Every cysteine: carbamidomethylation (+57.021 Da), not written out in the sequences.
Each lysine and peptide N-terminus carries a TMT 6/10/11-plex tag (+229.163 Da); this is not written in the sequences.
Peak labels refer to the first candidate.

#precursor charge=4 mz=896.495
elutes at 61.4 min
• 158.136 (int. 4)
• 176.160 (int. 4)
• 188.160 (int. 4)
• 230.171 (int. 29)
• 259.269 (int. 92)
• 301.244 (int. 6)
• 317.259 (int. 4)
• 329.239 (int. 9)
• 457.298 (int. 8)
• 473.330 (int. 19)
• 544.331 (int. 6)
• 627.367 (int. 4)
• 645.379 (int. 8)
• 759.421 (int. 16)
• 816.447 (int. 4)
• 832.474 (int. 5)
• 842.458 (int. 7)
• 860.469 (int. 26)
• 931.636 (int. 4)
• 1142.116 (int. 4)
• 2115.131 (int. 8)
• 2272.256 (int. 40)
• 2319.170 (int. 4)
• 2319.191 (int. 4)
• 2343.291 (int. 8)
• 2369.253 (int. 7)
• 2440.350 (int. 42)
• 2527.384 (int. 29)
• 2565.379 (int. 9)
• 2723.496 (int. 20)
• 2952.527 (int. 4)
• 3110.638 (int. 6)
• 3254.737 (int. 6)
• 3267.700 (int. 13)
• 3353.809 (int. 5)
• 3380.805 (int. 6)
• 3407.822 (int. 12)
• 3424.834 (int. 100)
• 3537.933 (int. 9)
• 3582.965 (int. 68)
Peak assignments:
y2 +PK 473.33
y4 +TK 931.64
y13 2272.26
y14 +A 2343.29
y15 +P 2440.35
y16 +S 2527.38
y18 +PV 2723.50
y23 3254.74
b1 +V 329.24
b2 +Q 457.30
b3 +S 544.33
b4 +T 645.38
b5 +N 759.42
b6 +T 860.47
b18 2319.19
b22 3110.64
b4-H2O 627.37
b6-H2O 842.46
b16-H2O 2115.13
a1 301.24
a6 832.47
precursor 3582.97
cleaved tag 230.17
Best hit: VQSTNTPVSPAPSEEKGEWFTKPK with a sodium ion in place of a proton (+21.982 Da); the site is not settled
Certainty: good
Protein: Ribonuclease R (rnr, O32231)
Position in protein: 736-759
Organism: Bacillus subtilis

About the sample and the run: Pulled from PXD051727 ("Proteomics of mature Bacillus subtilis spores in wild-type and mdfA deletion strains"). Material from Bacillus subtilis PY79 was analysed. Proteins were proteolysed with trypsin. The peptides were measured on Orbitrap Fusion.